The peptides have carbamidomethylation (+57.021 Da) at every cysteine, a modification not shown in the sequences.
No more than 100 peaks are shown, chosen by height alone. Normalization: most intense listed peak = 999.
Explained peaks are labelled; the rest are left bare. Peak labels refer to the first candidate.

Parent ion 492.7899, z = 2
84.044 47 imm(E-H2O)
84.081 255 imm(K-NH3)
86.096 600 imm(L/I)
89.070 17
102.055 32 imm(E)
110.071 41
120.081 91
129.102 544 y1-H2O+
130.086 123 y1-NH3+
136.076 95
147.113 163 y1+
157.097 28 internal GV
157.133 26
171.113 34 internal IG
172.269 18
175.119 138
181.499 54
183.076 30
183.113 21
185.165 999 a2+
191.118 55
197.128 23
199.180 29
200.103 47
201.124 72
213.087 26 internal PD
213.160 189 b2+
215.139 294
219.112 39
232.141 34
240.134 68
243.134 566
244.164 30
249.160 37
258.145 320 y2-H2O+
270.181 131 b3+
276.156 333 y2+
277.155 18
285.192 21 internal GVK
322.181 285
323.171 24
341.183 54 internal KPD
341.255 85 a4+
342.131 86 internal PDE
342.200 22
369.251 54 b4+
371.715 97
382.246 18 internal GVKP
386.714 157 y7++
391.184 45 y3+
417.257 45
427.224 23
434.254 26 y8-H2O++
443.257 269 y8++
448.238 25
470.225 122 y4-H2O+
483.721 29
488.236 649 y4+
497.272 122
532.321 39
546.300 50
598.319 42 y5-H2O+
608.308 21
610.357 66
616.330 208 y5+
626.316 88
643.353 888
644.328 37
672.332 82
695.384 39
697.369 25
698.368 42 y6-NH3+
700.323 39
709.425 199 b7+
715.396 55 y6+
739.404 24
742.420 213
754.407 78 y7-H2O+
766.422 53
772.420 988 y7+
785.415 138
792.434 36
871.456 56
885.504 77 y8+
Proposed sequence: VIGVKPDEK, near certain, 99%
Formula: C44H77N11O14 | Monoisotopic mass: 983.5651 Da | Share of listed intensity explained: 62% | Backbone bonds with an ion: 8 of 8 | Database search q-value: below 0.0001 | Protein's organism: Pisum sativum | Measured neutral mass: 983.565 Da | Stretches of unproven order: none
Likely interfering peptide: LEVPENKR (2+), giving 175.12 = y1+; 243.13 = b2+; 342.20 = b3+; 417.26 = y3+; 546.30 = y4+; 643.35 = y5+; 742.42 = y6+

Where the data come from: Organism of origin: Lathyrus oleraceus. Sample details: material: chloroplast membrane fraction; extract: sucrose gradient membrane fraction, in-gel tryptic digest. Proteins were subjected to digestion with trypsin. Note that the instrument was Orbitrap Eclipse.